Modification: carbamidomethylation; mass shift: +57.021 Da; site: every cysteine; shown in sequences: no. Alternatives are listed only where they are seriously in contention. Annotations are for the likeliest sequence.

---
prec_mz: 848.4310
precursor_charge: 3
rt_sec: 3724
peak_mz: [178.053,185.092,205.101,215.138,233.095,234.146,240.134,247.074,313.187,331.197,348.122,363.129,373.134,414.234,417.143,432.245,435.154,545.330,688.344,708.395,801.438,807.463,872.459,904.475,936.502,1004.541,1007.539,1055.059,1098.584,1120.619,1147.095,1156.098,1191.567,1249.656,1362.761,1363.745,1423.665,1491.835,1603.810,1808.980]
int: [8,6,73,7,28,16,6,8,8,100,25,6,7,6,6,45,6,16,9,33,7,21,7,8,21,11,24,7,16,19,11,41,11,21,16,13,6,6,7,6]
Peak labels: 185.092 [internal PS], 205.101 [a2], 215.138 [internal LT], 233.095 [b2], 234.146 [y2], 247.074 [internal MD], 313.187 [y3-18], 331.197 [y3], 348.122 [b3], 414.234 [y4-18], 417.143 [b4-18], 432.245 [y4], 435.154 [b4], 545.330 [y5], 708.395 [y6], 801.438 [y14-18^2+], 807.463 [y7], 904.475 [y16^2+], 936.502 [y8], 1004.541 [y18^2+], 1007.539 [y9], 1055.059 [y19^2+], 1098.584 [y20^2+], 1120.619 [y10], 1147.095 [y21-18^2+], 1156.098 [y21^2+], 1249.656 [y11], 1362.761 [y12], 1423.665 [b13]
ID: TMDSTSLTSEKLELAEVYLTPSK (99%)
Modified residues: none; Monoisotopic mass: 2542.2724 Da; Mass error: -0.5 ppm; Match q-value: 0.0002; Protein match: Proteasome subunit alpha type-4-A (PAC1, O81148); Species: Arabidopsis thaliana; Precursor neutral mass: 2542.271 Da; Residues whose order the peaks leave open: T1-M2, S6-L7, T8-K11, S22-K23

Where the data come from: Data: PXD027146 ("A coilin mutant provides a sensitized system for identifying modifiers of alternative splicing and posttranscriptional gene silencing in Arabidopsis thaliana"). Species of origin: Arabidopsis thaliana. Conditions of this sample: strain: Col-0; material: seedlings; time: 2 weeks old. The protease here was trypsin. MS/MS on Q Exactive, fragmentation by HCD.